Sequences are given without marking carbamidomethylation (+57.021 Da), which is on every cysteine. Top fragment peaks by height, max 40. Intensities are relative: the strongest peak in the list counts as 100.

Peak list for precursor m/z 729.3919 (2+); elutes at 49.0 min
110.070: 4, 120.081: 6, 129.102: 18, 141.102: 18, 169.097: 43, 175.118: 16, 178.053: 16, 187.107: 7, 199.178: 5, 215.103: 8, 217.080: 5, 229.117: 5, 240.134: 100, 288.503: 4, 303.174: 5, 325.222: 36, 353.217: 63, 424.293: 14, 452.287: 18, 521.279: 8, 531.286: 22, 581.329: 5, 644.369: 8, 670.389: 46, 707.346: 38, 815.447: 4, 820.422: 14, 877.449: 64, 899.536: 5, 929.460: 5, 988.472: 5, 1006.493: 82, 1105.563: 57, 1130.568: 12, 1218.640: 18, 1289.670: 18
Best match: PAALVEGLGEFAAGR [99%]
Modified residues: none; Elemental formula: C65H104N18O20; Precursor mass error: +1.2 ppm; Source protein: 5-methyltetrahydropteroyltriglutamate-homocysteine S-methyltransferase (RAM_26780, A0A9R0P042)
Assignments:
175.118 → y1
303.174 → y3
521.279 → y5
707.346 → y7
820.422 → y8
877.449 → y9
1006.493 → y10
1105.563 → y11
1218.640 → y12
1289.670 → y13
169.097 → b2
240.134 → b3
353.217 → b4
452.287 → b5
581.329 → b6
988.472 → y10-H2O
141.102 → a2
325.222 → a4
424.293 → a5
229.117 → int(VE)
120.081 → F immonium

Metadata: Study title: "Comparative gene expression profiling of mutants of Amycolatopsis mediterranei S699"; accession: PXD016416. Taxon: Amycolatopsis mediterranei S699. Proteome profiling compares wild type Amycolatopsis mediterranei S699 with the mutant DCO#34, which produces 24-desmethylrifamycin B, at 42 h and 96 h of growth to study how rifamycin and its analog are made. A strain that does not produce the analog serves as negative control. Peptides were produced with trypsin as the protease. The mass spectrometer used for acquisition was Q Exactive.